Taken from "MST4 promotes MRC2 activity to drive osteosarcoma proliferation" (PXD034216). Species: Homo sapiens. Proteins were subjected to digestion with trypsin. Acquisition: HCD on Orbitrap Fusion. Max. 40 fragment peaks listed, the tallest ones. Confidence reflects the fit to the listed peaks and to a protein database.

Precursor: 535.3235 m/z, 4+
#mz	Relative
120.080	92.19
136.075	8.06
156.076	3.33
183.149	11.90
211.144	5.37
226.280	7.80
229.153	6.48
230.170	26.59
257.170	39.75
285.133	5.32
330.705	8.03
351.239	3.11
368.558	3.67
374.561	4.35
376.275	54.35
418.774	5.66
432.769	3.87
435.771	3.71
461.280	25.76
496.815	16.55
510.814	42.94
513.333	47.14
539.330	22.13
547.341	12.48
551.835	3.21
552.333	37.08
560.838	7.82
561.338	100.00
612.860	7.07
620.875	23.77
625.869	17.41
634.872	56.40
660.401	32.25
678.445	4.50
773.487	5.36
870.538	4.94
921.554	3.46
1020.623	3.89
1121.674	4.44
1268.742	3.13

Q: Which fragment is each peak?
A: y1+ +K[+229.1629] (376.275), y2+ +H (513.333), y2++ (257.170), y3+ +F (660.401), y3++ (330.705), y4+ +I (773.487), y5+ +P (870.538), y5++ (435.771), b2++ +[+229.1629]-K[+229.1629]N (351.239), b3++ +Y (432.769), b4+ +G (921.554), b4++ (461.280), b5+ +V (1020.623), b5++ (510.814), b6+ +T (1121.674), b6++ (561.338), b7+ +F (1268.742), b7++ (634.872), b6-H2O++ (552.333), b7-H2O++ (625.869), internal PI-CO (183.149), internal PI (211.144), internal FH (285.133), Imm-F (120.080), Imm-Y (136.075), intact tag (230.170)

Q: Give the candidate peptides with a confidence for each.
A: [+229.1629]-K[+229.1629]NYGVTFPIFHK[+229.1629]
Confidence: 0.99

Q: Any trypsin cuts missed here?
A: Missed after K1; count 1.

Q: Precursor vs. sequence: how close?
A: With a calculated m/z of 535.3237, the error comes to -0.4 ppm.